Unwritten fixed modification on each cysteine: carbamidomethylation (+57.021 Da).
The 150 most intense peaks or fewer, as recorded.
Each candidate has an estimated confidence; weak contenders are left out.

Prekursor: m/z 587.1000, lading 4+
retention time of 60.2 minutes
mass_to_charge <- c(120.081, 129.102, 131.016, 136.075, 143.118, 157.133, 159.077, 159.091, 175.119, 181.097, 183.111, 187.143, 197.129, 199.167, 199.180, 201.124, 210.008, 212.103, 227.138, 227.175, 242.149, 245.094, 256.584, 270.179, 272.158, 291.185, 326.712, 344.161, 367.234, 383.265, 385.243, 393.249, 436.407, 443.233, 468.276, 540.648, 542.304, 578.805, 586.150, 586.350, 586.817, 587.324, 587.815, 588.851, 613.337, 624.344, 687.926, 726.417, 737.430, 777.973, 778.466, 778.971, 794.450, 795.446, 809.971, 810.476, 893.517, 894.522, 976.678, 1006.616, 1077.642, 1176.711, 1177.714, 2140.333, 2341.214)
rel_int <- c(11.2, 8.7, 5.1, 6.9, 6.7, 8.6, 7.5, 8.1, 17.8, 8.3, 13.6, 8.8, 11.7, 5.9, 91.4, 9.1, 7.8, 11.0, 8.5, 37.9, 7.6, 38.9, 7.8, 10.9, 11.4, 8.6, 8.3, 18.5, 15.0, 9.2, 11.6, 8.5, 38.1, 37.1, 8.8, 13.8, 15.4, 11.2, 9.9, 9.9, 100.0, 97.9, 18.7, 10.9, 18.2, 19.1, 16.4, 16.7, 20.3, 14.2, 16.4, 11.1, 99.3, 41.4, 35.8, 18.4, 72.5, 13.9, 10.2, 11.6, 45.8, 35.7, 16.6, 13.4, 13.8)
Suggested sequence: ILSAITQPM[Oxidation]VVVAIVGLYRTGK (90%)
Mods: oxidation on M9
Chemical formula: C107H185N27O29S
Mass error: +6.7 ppm
Share of listed intensity explained: 55%
Source protein: Guanylate-binding protein 1 (GBP1, P32455)
Location: 30-51
Taxon: Homo sapiens
Residues the ladder does not order: S3-A4, I5-Q7, P8-M9, A13-I14, Y18-K22
Peak assignments:
129.102	y1-18
136.075	immonium Y
159.077	internal SA
183.111	internal LS-18
199.180	a2
201.124	internal LS
227.175	b2
245.094	internal PM[Oxidation]
270.179	internal VVA
272.158	internal LSA
344.161	internal PM[Oxidation]V
367.234	b4-18
383.265	internal VVAI
385.243	b4
443.233	internal PM[Oxidation]VV
588.851	y11^2
613.337	internal PM[Oxidation]VVVA
624.344	y5
687.926	y13^2
737.430	y6
777.973	y15-64^2
794.450	y7
809.971	y15^2
810.476	y15^2 iso1
893.517	y8
894.522	y8 iso1
1077.642	y10
1176.711	y11
1177.714	y11 iso1

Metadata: This sample is of Homo sapiens origin. The protease here was trypsin. Fragmented using HCD.